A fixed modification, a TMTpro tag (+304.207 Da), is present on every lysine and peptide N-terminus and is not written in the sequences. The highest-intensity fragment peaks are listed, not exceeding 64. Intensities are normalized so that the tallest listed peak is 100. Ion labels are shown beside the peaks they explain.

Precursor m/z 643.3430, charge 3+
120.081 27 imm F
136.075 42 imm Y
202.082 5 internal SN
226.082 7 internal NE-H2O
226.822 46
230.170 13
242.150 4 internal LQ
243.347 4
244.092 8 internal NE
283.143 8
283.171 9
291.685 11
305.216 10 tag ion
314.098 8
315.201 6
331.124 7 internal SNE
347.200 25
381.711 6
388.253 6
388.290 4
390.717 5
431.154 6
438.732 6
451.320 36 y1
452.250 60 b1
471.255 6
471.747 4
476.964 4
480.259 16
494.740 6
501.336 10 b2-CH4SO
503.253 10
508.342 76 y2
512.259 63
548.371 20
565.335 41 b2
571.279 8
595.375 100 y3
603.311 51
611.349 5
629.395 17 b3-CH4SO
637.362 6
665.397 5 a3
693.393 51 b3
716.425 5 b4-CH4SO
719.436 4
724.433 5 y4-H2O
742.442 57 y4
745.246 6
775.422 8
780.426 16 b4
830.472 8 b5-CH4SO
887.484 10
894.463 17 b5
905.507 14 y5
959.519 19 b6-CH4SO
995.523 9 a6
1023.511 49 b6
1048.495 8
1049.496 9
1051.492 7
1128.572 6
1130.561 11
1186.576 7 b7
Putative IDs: {"M[Oxidation]LQSNEYFSGK": "99%"}
Modified residues: oxidation on M1
Formula: C73[13C]14H136N16[15N]4O26S
Calculated mass: 1927.0006 Da
Mass error: +3.4 ppm
Matched intensity: 62%
Bonds covered: 10 of 10
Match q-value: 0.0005
Measured neutral mass: 1927.007 Da
Residues whose order the peaks leave open: none

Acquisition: Digest: trypsin. Note that the instrument was Orbitrap Fusion Lumos.